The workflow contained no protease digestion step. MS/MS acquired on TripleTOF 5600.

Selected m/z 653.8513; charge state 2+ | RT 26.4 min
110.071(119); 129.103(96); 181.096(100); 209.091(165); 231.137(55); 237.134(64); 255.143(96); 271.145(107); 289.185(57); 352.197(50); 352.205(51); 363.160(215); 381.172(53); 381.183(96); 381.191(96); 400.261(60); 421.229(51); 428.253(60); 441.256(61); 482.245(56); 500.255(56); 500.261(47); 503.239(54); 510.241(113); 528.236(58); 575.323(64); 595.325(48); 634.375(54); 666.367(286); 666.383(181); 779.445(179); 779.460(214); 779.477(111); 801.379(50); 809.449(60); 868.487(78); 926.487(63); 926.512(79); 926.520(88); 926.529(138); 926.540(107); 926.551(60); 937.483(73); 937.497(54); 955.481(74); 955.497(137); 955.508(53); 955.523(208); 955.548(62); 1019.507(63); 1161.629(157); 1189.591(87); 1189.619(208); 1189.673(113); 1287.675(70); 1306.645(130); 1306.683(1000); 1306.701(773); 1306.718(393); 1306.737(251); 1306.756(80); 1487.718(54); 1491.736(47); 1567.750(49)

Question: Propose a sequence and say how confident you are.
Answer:
1. [Gln->pyro-Glu]-QPATFLARSPHV: 99%

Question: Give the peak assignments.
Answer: 255.14 y2, 352.20 y3, 595.33 y5, 666.37 y6, 779.45 y7, 926.52 y8, 209.09 b2, 381.17 b4, 528.24 b5, 868.49 b8, 955.50 b9, 1189.62 b11, 237.13 y2-H2O, 421.23 y4-H2O, 363.16 b4-H2O, 510.24 b5-H2O, 937.48 b9-H2O, 181.10 a2, 500.26 a5, 1306.68 precursor, 428.25 int LARS, 110.07 imm H

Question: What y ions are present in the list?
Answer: y2, y3, y5, y6, y7 and y8.

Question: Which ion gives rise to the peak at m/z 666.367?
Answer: The signal at m/z 666.367 is annotated y6: the last 6 residues (ARSPHV), charge 1+.

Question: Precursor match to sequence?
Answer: Theoretical m/z = 653.8488, thus error = +3.9 ppm.

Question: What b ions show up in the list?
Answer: b2, b4, b5, b8, b9 and b11.